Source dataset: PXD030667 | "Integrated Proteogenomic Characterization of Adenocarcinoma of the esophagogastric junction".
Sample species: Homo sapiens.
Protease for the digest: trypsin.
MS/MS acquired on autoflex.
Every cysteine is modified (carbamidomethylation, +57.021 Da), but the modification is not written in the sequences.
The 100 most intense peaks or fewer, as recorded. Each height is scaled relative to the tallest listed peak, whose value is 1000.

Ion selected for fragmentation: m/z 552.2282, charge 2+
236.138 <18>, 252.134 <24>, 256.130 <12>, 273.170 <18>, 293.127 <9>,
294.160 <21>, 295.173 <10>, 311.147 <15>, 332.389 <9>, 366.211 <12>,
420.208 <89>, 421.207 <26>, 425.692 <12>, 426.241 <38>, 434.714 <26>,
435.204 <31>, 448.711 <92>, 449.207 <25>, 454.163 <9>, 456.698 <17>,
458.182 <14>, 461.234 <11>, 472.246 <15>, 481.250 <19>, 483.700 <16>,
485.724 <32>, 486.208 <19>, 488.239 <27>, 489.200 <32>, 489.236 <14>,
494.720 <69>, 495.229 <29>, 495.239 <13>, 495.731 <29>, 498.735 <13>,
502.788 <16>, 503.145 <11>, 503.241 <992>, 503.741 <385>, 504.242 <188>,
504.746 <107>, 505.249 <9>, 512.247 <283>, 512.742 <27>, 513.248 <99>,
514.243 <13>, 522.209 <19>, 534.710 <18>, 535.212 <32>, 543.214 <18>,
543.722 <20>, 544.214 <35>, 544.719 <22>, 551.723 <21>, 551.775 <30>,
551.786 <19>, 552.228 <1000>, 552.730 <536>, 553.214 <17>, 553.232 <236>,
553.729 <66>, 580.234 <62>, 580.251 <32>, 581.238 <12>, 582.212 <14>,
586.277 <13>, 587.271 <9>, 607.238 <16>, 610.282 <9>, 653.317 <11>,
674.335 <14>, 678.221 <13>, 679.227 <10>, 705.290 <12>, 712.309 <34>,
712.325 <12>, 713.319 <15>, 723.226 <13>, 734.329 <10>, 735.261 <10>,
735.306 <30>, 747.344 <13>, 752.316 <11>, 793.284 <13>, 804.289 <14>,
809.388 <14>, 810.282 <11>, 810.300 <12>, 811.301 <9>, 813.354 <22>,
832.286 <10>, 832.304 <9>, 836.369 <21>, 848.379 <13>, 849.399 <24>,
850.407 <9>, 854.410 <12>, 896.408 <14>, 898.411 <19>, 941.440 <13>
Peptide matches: {"HRGS(ph)CPGPR": 0.99}
Explained intensity: 69% | Bonds covered: 5 of 8 | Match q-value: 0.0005 | Protein match: Phosphatidate cytidylyltransferase 1 (CDS1, Q92903) | Residues: 6-14 | Species: Homo sapiens | Measured neutral mass: 1102.442 Da | Order not shown by the fragments: G3-S4, P6-G7, P8-R9
What each peak is: int. PGP = 252.134, b4-H3PO4 = 420.208, b4-H3PO4 isotope = 421.207, y4 = 426.241, y8-H3PO4^2 = 434.714, y8^2 = 483.700, p-H3PO4^2 = 503.241, p-H3PO4^2 isotope = 503.741, p-H3PO4^2 2nd isotope = 504.242, p-H3PO4^2 3rd isotope = 504.746, p-NH3^2 = 543.722, p^2 = 552.228, p^2 isotope = 552.730, p^2 2nd isotope = 553.232, p^2 3rd isotope = 553.729, b5-H3PO4 = 580.234, b5-H3PO4 isotope = 581.238, y5 = 586.277, b5 = 678.221, b5 isotope = 679.227, y7-H3PO4 = 712.325, b7-H3PO4 = 734.329, y6-H2O = 735.261, y7-NH3 = 793.284, y7 = 810.300, y7 isotope = 811.301, b7 = 832.286